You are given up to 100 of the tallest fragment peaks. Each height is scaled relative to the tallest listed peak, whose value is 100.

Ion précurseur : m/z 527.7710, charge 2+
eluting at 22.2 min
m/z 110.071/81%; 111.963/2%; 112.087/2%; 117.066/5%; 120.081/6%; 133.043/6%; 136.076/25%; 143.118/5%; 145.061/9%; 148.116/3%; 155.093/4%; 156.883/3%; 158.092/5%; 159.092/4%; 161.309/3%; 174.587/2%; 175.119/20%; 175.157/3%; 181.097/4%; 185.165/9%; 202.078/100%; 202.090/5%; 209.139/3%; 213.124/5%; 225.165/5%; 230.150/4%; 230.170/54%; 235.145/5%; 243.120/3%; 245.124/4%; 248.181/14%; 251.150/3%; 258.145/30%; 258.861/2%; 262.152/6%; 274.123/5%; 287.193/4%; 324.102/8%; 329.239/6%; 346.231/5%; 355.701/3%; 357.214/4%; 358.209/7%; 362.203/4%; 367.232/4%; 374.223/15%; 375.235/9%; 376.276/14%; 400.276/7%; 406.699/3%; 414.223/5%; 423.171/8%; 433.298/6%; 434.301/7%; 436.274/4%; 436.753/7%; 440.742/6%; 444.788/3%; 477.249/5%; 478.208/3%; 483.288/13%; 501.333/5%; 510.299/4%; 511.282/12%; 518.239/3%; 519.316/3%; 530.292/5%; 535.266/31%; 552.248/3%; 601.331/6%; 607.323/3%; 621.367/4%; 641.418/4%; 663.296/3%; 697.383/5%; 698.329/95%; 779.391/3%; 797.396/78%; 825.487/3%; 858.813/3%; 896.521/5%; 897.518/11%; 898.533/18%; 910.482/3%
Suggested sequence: SGIVYC[+57.0215]LSR, probability 99%
Error: -0.3 ppm; Cleavages seen: 7 of 8; Neutral mass: 1053.527 Da; Residues the ladder does not order: S1-G2
Fragment annotation: y(5) = 698.33, y(6) = 797.40, y(4) = 535.27, b(3) = 258.15, imm Y = 136.08, y(1) = 175.12, y(3) = 375.24, b(2) = 145.06, int(VYC[+57.0215]) = 423.17, y(3)-NH3 = 358.21, imm C(cam) = 133.04, y(2) = 262.15, y(1)-NH3 = 158.09, a(2) = 117.07, b(4) = 357.21, a(3) = 230.15, y(2)-NH3 = 245.12, y(6)-H2O = 779.39, y(4)-NH3 = 518.24, y(7) = 910.48, imm R-NH3 = 112.09

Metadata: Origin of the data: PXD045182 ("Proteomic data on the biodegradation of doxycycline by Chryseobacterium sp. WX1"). The sample material stems from Chryseobacterium sp. P567. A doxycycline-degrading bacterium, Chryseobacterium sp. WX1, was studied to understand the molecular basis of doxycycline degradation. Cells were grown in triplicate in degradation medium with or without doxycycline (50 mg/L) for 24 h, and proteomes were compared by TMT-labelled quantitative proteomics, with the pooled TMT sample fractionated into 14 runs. Conditions of this sample: strain: WX1; material: cells; time: 24 h; medium: doxycycline degradation medium. Protease: trypsin. Fragmentation was carried out by HCD, with Orbitrap Exploris 480 as the instrument.